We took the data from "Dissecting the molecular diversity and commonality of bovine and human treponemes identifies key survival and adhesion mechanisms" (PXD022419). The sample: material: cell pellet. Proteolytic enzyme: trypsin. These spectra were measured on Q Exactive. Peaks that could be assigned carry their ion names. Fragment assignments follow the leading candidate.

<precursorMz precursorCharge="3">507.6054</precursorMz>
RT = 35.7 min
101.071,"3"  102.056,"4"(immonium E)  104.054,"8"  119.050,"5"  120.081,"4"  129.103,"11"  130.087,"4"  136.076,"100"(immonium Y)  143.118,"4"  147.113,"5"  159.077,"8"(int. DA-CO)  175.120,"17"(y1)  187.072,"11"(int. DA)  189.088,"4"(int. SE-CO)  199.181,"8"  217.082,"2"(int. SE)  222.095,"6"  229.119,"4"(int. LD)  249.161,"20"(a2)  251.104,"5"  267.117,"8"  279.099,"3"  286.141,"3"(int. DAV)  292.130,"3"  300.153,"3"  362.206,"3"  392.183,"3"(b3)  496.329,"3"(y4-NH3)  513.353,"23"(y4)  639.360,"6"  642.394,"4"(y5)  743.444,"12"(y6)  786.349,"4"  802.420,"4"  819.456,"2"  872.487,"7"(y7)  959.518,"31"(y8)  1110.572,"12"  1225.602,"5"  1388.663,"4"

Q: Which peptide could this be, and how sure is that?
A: YLDAVSETEPIKR
ID confidence: very strong, 99%
Apparently also in the isolation window: MYDYQYPVERR, charge 3, m/z 507.24; its peaks: y6 819.456, y8 1110.572, y9 1225.602, y10 1388.663